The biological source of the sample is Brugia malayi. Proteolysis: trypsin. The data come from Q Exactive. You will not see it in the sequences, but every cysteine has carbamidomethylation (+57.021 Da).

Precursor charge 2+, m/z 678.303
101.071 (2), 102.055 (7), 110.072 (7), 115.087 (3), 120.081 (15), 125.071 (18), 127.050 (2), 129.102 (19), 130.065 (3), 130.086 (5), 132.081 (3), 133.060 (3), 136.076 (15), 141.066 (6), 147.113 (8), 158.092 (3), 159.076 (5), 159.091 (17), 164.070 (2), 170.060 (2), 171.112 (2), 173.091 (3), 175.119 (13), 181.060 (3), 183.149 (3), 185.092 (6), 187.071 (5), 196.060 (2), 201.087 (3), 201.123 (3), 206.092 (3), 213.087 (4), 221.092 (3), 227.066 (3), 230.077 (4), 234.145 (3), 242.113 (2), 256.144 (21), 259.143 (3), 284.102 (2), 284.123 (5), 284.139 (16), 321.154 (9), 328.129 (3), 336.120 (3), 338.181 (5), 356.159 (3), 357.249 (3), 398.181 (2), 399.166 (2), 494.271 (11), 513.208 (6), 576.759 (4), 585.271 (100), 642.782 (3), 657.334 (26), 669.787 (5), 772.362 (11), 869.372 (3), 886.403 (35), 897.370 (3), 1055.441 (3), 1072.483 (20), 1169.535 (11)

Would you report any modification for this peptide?
None to report.

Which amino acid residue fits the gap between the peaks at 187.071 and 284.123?
The step is 97.052; proline (P) has residue mass 97.053 and matches it.

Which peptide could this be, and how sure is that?
ADPWNDYGVYR
Probability: 99%

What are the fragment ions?
136.076 is imm. Y; 158.092 is y1-NH3; 159.076 is a2; 159.091 is imm. W; 175.119 is y1; 185.092 is int(DP-CO); 187.071 is b2; 213.087 is int(DP); 221.092 is int(YG); 230.077 is int(ND); 256.144 is int(PW-CO); 284.123 is b3; 284.139 is int(PW); 321.154 is y2-NH3; 336.120 is int(DYG); 338.181 is y2; 398.181 is int(PWN); 399.166 is int(DPW); 494.271 is y4; 513.208 is int(DPWN); 576.759 is y9-NH3^2; 585.271 is y9^2; 642.782 is y10^2; 657.334 is y5; 669.787 is p-NH3^2; 772.362 is y6; 869.372 is y7-NH3; 886.403 is y7; 1072.483 is y8; 1169.535 is y9

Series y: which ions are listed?
y1, y2, y4, y5, y6, y7, y8, y9 and y10.

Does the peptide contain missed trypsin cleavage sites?
No missed cleavages.

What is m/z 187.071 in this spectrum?
For m/z 187.071, the assignment is b2: the first 2 residues (AD), charge 1+.

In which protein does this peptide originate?
UNC-52/Perlecan, putative (Bm8494, A0A4E9FES7), residues 2326 to 2336; number of other genes with the same peptide: 1.